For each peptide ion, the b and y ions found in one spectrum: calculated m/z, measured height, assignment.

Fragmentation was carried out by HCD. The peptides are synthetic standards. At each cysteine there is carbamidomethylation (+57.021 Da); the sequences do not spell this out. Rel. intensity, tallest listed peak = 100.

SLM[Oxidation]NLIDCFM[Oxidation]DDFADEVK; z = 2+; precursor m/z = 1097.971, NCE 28
147.113 | 7.2 y1
246.181 | 7.9 y2
348.159 | 13.2 b3
462.202 | 19.2 b4
490.251 | 11.4 y4
561.288 | 12.4 y5
575.286 | 82.3 b5
688.370 | 44.3 b6
708.356 | 38.0 y6
803.397 | 9.6 b7
823.383 | 12.9 y7
997.913 | 10.9 y16 2+
1085.446 | 29.7 y9
1232.514 | 14.1 y10
1392.545 | 26.5 y11
1507.572 | 100.0 y12
1620.656 | 40.8 y13

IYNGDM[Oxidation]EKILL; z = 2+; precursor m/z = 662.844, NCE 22
132.102 | 12.9 y1
245.186 | 48.4 y2
277.155 | 28.6 b2
358.270 | 2.2 y3
391.198 | 9.1 b3
484.213 | 13.9 b8 2+
486.365 | 3.2 y4
524.771 | 14.6 y9 2+
540.755 | 51.6 b9 2+
563.246 | 3.5 b5
597.297 | 53.0 b10 2+
606.302 | 18.9 y10 2+
762.443 | 5.5 y6
839.324 | 4.1 b7
877.470 | 4.6 y7
934.491 | 22.1 y8
967.419 | 28.3 b8
1048.534 | 61.3 y9
1080.503 | 100.0 b9
1193.587 | 14.2 b10
1211.598 | 8.7 y10

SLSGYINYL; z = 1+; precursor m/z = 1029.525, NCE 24
201.123 | 0.8 b2
295.165 | 9.2 y2
345.177 | 3.0 b4
409.208 | 12.3 y3
508.240 | 46.3 b5
522.292 | 26.6 y4
621.324 | 53.2 b6
685.356 | 5.8 y5
735.367 | 38.4 b7
742.377 | 6.2 y6
829.409 | 21.0 y7
898.430 | 100.0 b8
942.493 | 0.8 y8

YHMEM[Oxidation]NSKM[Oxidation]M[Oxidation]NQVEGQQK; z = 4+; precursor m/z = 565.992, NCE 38
138.089 | 1.5 y2 2+
147.113 | 12.6 y1
275.171 | 24.7 y2
301.130 | 83.7 b2
354.628 | 3.3 b5 2+
432.170 | 16.5 b3
455.165 | 7.9 b7 2+
460.251 | 51.7 y4
519.213 | 8.0 b8 2+
561.213 | 16.4 b4
589.294 | 100.0 y5
592.730 | 10.8 b9 2+
666.248 | 7.4 b10 2+
688.362 | 42.6 y6
708.248 | 7.3 b5
723.269 | 7.7 b11 2+
822.291 | 3.1 b6
909.323 | 2.3 b7
1037.418 | 8.0 b8

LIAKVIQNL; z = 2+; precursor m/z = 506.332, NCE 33
132.102 | 26.9 y1
227.175 | 70.1 b2
246.145 | 33.8 y2
298.213 | 10.2 b3
374.203 | 15.2 y3
383.763 | 3.2 b7 2+
426.307 | 19.3 b4
440.784 | 2.2 b8 2+
487.287 | 8.5 y4
525.376 | 59.4 b5
586.356 | 2.7 y5
638.460 | 29.0 b6
714.451 | 11.1 y6
766.519 | 29.1 b7
785.488 | 100.0 y7
880.561 | 9.1 b8
898.572 | 13.4 y8

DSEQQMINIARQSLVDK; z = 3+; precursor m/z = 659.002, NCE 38
147.113 | 60.8 y1
203.066 | 29.7 b2
262.140 | 100.0 y2
332.109 | 4.1 b3
361.208 | 31.1 y3
458.764 | 11.6 y8 2+
474.292 | 4.9 y4
515.306 | 4.3 y9 2+
561.324 | 9.8 y5
572.328 | 39.3 y10 2+
628.870 | 30.1 y11 2+
689.383 | 3.4 y6
694.390 | 30.2 y12 2+
758.419 | 13.5 y13 2+
845.484 | 4.7 y7
916.521 | 29.6 y8
1029.605 | 13.5 y9
1143.648 | 38.1 y10
1256.732 | 19.6 y11
1387.773 | 9.5 y12

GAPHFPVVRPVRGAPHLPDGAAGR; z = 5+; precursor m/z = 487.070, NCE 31
129.066 | 7.7 b2
175.119 | 5.1 y1
226.119 | 1.9 b3
232.140 | 3.1 y2
303.178 | 13.7 y3
322.162 | 100.0 y7 2+
363.178 | 3.1 b4
374.215 | 3.5 y4
378.704 | 4.2 y8 2+
431.236 | 51.4 y5
438.591 | 3.1 b12 3+
481.272 | 2.7 b9 2+
481.277 | 2.7 b14 3+
510.246 | 4.0 b5
513.628 | 7.0 b15 3+
546.263 | 54.0 y6
559.315 | 46.9 b16 3+
597.009 | 8.3 b17 3+
641.366 | 11.3 y19 3+
643.316 | 47.6 y7
657.383 | 20.7 b12 2+
687.373 | 2.4 y14 2+
690.389 | 11.7 y20 3+
769.939 | 2.1 b15 2+
838.468 | 14.3 b16 2+

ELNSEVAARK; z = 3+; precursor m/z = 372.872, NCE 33
147.113 | 6.2 y1
187.629 | 1.3 y3 2+
223.148 | 7.5 y4 2+
243.134 | 2.1 b2
272.682 | 8.0 y5 2+
303.214 | 4.3 y2
337.203 | 1.9 y6 2+
357.177 | 1.0 b3
374.251 | 27.3 y3
380.719 | 10.2 y7 2+
437.741 | 4.4 y8 2+
444.209 | 1.1 b4
445.288 | 100.0 y4
544.357 | 61.4 y5
573.251 | 0.4 b5
673.399 | 17.8 y6
760.431 | 9.7 y7
874.474 | 1.3 y8

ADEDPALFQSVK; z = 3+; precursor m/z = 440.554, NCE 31
147.113 | 100.0 y1
187.071 | 20.6 b2
246.181 | 25.4 y2
316.114 | 9.1 b3
333.213 | 8.1 y3
431.141 | 42.1 b4
445.261 | 9.3 y8 2+
461.272 | 9.5 y4
528.194 | 28.8 b5
599.231 | 53.6 b6
608.340 | 48.1 y5
712.315 | 13.1 b7
721.424 | 29.7 y6
889.514 | 8.5 y8